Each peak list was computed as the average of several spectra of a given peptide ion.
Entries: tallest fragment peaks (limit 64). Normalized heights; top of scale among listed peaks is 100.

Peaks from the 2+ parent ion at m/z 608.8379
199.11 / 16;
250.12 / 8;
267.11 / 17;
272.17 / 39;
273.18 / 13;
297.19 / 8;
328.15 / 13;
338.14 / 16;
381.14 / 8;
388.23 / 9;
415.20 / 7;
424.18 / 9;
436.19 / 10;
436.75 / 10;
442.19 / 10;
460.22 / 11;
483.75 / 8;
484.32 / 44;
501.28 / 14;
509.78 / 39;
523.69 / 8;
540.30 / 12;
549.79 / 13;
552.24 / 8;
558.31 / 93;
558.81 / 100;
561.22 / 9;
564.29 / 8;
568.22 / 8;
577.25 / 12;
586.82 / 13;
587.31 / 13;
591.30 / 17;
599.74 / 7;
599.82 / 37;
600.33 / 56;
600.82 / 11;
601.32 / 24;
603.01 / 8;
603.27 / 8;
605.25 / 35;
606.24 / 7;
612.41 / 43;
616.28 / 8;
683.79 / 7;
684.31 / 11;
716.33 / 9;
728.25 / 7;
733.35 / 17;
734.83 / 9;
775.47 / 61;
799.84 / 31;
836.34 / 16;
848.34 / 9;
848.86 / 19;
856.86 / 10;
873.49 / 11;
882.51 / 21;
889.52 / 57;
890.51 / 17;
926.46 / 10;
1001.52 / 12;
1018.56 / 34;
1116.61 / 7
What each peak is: 558.81 y9++ iso1, 558.31 y9++, 775.47 y6, 889.52 y7, 600.33 precursor-NH3++, 484.32 y4, 612.41 y5, 509.78 y8++, 599.82 precursor-H2O++, 605.25 b5, 1018.56 y8, 733.35 b6, 890.51 y7 iso1, 199.11 b2, 501.28 y8-NH3++, 328.15 b3, 549.79 y9-NH3++, 577.25 a5, 1001.52 y8-NH3, 442.19 b4, 436.75 y7-NH3++, 388.23 y6++, 424.18 b4-H2O, 716.33 b6-NH3
Possible peptides:
  TPENYKPVLR	0.99
Elemental formula: C55H89N15O16; Intensity explained: 61%; Cleavages seen: 6 of 9

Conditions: Species of origin: Zea mays. Fragmentation mode: CID.